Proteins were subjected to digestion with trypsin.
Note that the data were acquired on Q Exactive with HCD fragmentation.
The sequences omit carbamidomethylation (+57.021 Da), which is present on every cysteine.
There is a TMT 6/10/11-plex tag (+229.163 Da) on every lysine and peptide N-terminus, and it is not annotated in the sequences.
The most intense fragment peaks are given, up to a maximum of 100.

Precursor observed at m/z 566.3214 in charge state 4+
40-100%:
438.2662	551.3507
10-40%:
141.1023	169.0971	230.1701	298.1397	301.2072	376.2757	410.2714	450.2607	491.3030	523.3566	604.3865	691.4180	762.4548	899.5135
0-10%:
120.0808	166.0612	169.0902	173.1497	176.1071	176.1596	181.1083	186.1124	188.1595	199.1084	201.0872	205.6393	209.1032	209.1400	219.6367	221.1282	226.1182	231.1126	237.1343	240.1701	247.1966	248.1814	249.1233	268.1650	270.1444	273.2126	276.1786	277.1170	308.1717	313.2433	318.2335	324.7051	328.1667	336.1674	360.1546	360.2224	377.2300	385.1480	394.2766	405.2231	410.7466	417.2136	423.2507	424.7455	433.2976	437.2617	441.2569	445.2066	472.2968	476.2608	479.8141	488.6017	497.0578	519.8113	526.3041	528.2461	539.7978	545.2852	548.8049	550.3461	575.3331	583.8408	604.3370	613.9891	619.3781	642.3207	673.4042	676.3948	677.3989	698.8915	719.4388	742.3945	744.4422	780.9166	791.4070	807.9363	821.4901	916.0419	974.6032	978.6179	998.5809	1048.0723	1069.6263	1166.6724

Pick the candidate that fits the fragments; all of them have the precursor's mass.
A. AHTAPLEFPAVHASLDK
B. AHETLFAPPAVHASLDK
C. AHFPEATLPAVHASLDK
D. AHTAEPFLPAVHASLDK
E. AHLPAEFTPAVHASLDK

Which one? E, AHLPAEFTPAVHASLDK.

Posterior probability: 99%
Assigned peaks:
120.0808  imm(F)
141.1023  int. PA-CO
169.0971  int. PA
181.1083  int. HA-CO
199.1084  int. TP
201.0872  int. AE
209.1032  int. HA
209.1400  int. VH-CO
219.6367  b2 2+
221.1282  int. FT-CO
230.1701  tag ion
231.1126  int. FT-H2O
237.1343  int. VH
249.1233  int. FT
268.1650  int. PAV
270.1444  int. TPA
273.2126  a1
276.1786  b3 2+
277.1170  int. EF
298.1397  int. PAE
301.2072  b1
308.1717  int. AVH
324.7051  b4 2+
360.2224  b5 2+
376.2757  y1
405.2231  int. PAVH
410.2714  a2
417.2136  int. FTPA
424.7455  b6 2+
438.2662  b2
441.2569  y6-H2O 2+
445.2066  int. PAEF
450.2607  y6 2+
476.2608  int. PAVHA
491.3030  y2
523.3566  a3
526.3041  y8-H2O 2+
539.7978  b8-H2O 2+
548.8049  b8 2+
551.3507  b3
583.8408  y9 2+
604.3865  y3
673.4042  y4-H2O
691.4180  y4
698.8915  y11-H2O 2+
719.4388  b5
744.4422  y5-H2O
762.4548  y5
807.9363  y13 2+
899.5135  y6
998.5809  y7
1069.6263  y8
1166.6724  y9